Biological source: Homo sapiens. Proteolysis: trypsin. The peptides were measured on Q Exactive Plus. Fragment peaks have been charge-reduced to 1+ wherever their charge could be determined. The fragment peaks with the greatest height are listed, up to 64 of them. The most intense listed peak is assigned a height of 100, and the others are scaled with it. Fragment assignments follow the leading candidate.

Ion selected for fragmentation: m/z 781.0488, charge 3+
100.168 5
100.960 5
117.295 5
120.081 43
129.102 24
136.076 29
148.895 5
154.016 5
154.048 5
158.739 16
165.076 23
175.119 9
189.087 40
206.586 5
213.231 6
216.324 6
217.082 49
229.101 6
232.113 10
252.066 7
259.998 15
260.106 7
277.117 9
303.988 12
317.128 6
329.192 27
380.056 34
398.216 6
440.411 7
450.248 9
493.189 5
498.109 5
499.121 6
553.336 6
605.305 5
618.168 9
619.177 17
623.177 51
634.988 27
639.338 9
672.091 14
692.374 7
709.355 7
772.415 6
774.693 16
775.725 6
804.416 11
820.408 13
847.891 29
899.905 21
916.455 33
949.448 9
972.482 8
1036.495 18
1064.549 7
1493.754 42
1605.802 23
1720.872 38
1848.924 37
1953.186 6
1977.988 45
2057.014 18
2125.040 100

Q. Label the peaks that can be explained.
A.
mz,ion
175.119,y1 +R
450.248,y3 +QF
692.374,y5 +EL
1036.495,y8 +SEQ
639.338,y10 2+ +KL
1493.754,y12 +SE
1720.872,y14 +NL
1848.924,y15 +Q
1977.988,y16 +E
2125.040,y17 +F
217.082,b2 +SE
493.189,b4 +FE
916.455,y15-NH3 2+
189.087,a2
277.117,int. EF
120.081,Imm-F

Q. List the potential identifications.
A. SEFEQNLSEKLSEQELQFR
Estimated confidence: secure

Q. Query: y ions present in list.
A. y1, y3, y5, y8, y10, y12, y14, y15, y16 and y17.

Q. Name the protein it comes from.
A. MICOS complex subunit MIC60 (IMMT, Q16891), residues 507 to 525.

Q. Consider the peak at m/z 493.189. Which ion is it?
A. m/z 493.189: b4, the first 4 residues (SEFE), charge 1+.